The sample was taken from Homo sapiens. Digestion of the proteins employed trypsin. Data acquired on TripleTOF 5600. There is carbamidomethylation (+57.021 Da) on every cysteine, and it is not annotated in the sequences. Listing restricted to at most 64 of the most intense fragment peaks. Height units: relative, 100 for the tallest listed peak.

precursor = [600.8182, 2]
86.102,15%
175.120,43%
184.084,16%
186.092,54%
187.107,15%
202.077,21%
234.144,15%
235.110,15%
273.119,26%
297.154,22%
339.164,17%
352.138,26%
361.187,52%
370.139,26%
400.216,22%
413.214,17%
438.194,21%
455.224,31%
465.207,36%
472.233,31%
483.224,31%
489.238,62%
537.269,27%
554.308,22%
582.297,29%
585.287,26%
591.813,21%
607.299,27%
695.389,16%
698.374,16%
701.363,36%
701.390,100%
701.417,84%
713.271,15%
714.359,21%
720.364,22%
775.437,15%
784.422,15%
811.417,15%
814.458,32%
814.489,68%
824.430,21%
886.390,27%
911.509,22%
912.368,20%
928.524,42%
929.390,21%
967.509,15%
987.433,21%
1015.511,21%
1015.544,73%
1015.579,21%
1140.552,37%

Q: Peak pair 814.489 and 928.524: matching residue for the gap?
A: Taking the difference yields 114.035, in agreement with asparagine (N), residue mass 114.043.

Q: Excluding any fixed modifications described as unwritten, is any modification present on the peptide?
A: No, none to report.

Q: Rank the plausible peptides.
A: ANSNLVLQADR (0.99)

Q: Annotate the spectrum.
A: 701.390 y6; 1015.544 y9; 814.489 y7; 489.238 y4; 361.187 y3; 175.120 y1; 928.524 y8; 483.224 b5-17; 582.297 b6-17; 370.139 b4-17; 273.119 b3; 911.509 b9; 591.813 prec-18^2+

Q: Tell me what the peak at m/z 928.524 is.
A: The m/z 928.524 peak is y8, meaning the last 8 residues (NLVLQADR), charge 1+.